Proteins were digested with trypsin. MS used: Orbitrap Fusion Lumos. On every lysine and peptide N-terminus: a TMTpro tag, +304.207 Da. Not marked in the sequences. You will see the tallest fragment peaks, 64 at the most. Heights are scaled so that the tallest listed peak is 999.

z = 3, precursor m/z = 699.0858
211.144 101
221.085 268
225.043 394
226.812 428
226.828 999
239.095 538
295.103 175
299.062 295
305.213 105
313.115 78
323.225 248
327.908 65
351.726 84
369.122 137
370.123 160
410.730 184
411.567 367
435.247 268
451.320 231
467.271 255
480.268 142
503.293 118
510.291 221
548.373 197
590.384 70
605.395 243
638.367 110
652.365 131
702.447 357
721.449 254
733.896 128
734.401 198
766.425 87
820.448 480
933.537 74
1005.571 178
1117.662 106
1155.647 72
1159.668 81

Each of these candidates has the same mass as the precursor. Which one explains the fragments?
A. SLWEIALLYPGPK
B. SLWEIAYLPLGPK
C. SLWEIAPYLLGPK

Candidate A: SLWEIALLYPGPK. The b and y ions that match come to 8 for A, 5 for B and 5 for C.

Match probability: 99%
Assignments: 451.320 y1 | 548.373 y2 | 605.395 y3 | 702.447 y4 | 351.726 y4²⁺ | 820.448 b4 | 933.537 b5 | 1117.662 b7 | 305.213 whole tag